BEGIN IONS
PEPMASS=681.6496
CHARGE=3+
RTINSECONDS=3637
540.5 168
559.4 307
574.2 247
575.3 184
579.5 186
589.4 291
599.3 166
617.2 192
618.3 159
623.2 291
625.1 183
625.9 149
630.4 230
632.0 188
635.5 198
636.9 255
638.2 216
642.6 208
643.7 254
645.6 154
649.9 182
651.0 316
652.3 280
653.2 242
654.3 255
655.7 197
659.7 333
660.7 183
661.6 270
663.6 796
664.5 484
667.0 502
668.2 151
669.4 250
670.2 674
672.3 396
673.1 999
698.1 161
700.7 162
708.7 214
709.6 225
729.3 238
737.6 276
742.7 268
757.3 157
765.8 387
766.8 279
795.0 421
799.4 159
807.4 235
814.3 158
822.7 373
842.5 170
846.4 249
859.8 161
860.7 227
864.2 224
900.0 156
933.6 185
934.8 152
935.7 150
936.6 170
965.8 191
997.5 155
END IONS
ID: M[+15.9949]VSNEYEQLSSEALEAAR (65%); alternatively other (35%)
Fragment assignments: y5 (559.4), b10^2 (599.3), y6 (630.4), y12^2 (652.3), b14^2 (799.4), y8 (846.4), y9 (933.6), b8 (997.5)

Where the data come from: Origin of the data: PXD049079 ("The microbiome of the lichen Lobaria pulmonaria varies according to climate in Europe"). Experimental condition: organism: Lobaria pulmonaria; material: lichen thallus; extract: SDS-PAGE gel band tryptic digest. Proteolysis: trypsin. Instrument and fragmentation method: LTQ Orbitrap Elite, CID. Low-resolution MS/MS; allow 0.5 m/z on fragment masses.